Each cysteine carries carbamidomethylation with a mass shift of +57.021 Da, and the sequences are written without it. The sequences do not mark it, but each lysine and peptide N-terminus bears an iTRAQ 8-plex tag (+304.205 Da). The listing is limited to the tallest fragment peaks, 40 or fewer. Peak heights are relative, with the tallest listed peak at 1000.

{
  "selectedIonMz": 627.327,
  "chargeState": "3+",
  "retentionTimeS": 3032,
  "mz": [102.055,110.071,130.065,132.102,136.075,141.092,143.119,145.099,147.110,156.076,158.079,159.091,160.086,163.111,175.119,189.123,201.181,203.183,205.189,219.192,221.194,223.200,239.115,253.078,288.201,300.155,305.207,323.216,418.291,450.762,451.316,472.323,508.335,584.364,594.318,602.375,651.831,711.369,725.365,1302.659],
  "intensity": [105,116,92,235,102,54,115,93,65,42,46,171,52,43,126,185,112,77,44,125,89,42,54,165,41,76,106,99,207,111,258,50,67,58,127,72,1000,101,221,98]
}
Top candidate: QRPVDTADDFIEGL [very likely, 90%]
Chemical formula: C75[13C]7H130N21[15N]O28
Theoretical neutral mass: 1878.9630 Da
Observed mass: 1878.959 Da
Peptide ends: one end was not made by the enzyme
Order not fixed by the main ion series: Q1-D5, T6-D8, I11-E12
Labelled peaks: 651.831 -> b9(2+), 132.102 -> y1, 725.365 -> b10(2+), 189.123 -> y2, 594.318 -> b8(2+), 450.762 -> b5(2+), 102.055 -> imm E, 1302.659 -> b9, 300.155 -> y3-H2O

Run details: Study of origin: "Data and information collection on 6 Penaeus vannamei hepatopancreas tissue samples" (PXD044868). Sample origin: Penaeus vannamei. The sample: material: hepatopancreas; treatment: white spot syndrome virus infection; time: 12 h post infection. Proteins were proteolysed with trypsin. The measurements were made on Q Exactive HF.